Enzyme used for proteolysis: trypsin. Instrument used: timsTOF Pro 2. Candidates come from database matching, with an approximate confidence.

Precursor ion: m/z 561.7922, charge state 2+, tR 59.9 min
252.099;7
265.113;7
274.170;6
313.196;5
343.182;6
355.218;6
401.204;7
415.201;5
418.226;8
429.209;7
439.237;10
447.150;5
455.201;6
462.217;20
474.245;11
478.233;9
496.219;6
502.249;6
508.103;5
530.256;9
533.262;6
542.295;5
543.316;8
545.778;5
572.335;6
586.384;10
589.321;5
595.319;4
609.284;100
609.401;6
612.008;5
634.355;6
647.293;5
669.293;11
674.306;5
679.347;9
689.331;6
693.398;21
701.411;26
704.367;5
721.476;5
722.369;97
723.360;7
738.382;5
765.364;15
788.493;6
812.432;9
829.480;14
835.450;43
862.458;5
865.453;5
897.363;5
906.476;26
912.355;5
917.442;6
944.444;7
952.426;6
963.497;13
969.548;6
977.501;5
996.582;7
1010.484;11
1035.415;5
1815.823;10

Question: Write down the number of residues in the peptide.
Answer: Number of residues: 10.

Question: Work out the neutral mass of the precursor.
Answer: 1121.570 Da, calculated as (m/z − 1.00728) × 2.

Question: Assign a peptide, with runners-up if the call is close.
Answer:
- ESALLFDAEK - good, 90%

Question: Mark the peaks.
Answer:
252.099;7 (unknown)
265.113;7 (unknown)
274.170;6 (unknown)
313.196;5 (unknown)
343.182;6 (unknown)
355.218;6 (unknown)
401.204;7 (b4)
415.201;5 (unknown)
418.226;8 (y7(2+))
429.209;7 (unknown)
439.237;10 (unknown)
447.150;5 (unknown)
455.201;6 (unknown)
462.217;20 (y4)
474.245;11 (unknown)
478.233;9 (unknown)
496.219;6 (unknown)
502.249;6 (unknown)
508.103;5 (unknown)
530.256;9 (unknown)
533.262;6 (unknown)
542.295;5 (unknown)
543.316;8 (unknown)
545.778;5 (unknown)
572.335;6 (unknown)
586.384;10 (unknown)
589.321;5 (unknown)
595.319;4 (unknown)
609.284;100 (y5)
609.401;6 (unknown)
612.008;5 (unknown)
634.355;6 (unknown)
647.293;5 (unknown)
669.293;11 (unknown)
674.306;5 (unknown)
679.347;9 (unknown)
689.331;6 (unknown)
693.398;21 (unknown)
701.411;26 (unknown)
704.367;5 (y6-H2O)
721.476;5 (unknown)
722.369;97 (y6)
723.360;7 (unknown)
738.382;5 (unknown)
765.364;15 (unknown)
788.493;6 (unknown)
812.432;9 (unknown)
829.480;14 (unknown)
835.450;43 (y7)
862.458;5 (unknown)
865.453;5 (unknown)
897.363;5 (unknown)
906.476;26 (y8)
912.355;5 (unknown)
917.442;6 (unknown)
944.444;7 (unknown)
952.426;6 (unknown)
963.497;13 (unknown)
969.548;6 (unknown)
977.501;5 (unknown)
996.582;7 (unknown)
1010.484;11 (unknown)
1035.415;5 (unknown)
1815.823;10 (unknown)

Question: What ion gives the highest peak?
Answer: Peak at m/z 609.284, assigned y5: the last 5 residues (FDAEK), charge 1+.